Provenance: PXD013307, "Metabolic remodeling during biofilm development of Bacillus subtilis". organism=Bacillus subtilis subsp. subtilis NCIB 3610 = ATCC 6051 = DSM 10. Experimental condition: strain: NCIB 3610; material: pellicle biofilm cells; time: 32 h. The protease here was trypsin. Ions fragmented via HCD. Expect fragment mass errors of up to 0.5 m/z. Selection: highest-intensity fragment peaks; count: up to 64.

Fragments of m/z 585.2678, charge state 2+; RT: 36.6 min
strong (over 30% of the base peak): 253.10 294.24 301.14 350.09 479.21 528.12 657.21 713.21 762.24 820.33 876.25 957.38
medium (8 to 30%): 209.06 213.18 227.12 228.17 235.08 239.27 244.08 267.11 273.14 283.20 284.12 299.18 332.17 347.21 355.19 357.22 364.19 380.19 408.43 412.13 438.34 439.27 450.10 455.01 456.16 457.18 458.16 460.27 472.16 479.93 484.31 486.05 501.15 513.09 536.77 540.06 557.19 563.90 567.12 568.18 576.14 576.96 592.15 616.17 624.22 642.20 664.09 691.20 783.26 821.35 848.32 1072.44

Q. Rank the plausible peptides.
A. {"PDHYEAYFK": "high, 99%"}

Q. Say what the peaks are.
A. 213.18 is b2; 294.24 is y2; 332.17 is b3-H2O; 350.09 is b3; 457.18 is y3; 479.21 is y7++; 513.09 is b4; 528.12 is y4; 536.77 is y8++; 576.14 is p-H2O++; 624.22 is b5-H2O; 642.20 is b5; 657.21 is y5; 713.21 is b6; 820.33 is y6; 821.35 is y6 isotope; 848.32 is a7; 876.25 is b7; 957.38 is y7; 1072.44 is y8

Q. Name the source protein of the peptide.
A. Alkaline phosphatase synthesis transcriptional regulatory protein PhoP (phoP, P13792), residues 148 to 156.

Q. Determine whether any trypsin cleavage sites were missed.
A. Zero.

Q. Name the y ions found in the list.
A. y2, y3, y4, y5, y6, y7 and y8.